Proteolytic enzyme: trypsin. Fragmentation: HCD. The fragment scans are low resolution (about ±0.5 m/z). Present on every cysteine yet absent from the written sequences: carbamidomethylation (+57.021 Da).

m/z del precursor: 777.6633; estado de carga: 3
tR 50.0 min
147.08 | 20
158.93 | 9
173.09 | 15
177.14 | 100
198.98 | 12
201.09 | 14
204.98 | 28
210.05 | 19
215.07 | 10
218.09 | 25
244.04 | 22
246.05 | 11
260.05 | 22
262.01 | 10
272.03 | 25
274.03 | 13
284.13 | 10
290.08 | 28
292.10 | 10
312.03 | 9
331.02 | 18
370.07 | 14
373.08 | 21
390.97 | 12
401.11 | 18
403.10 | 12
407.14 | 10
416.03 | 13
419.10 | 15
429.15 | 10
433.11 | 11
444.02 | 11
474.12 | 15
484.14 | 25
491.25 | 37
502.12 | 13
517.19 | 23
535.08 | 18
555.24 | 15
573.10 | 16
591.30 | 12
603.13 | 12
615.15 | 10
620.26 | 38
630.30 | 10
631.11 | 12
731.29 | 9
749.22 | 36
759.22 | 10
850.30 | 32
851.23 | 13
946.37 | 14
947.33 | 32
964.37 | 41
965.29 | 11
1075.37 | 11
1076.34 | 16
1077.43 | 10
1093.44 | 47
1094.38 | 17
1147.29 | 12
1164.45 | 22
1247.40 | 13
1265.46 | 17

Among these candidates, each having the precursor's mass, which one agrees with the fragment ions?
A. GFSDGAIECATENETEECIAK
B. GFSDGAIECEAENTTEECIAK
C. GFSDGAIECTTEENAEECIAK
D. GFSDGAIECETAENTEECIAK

(D)
Series b and y, matched ions: 13 for A, 13 for B, 11 for C and 16 for D.

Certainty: 99%
Peak annotations:
y1+ 147.08
y2+ 218.09
y3+ 331.02
y4+ 491.25
y4++ 246.05
y5+ 620.26
y6+ 749.22
y7+ 850.30
y8+ 964.37
y9+ 1093.44
y10+ 1164.45
y11+ 1265.46
b2+ 204.98
b3+ 292.10
b4+ 407.14
b6+ 535.08
y2-NH3+ 201.09
y4-NH3+ 474.12
y6-H2O+ 731.29
y8-H2O+ 946.37
y8-NH3+ 947.33
y9-H2O+ 1075.37
b3-H2O+ 274.03
b6-H2O+ 517.19
b7-H2O+ 630.30
b8-H2O+ 759.22
a2+ 177.14
y7+ M+1 851.23
y8+ M+1 965.29
y9+ M+1 1094.38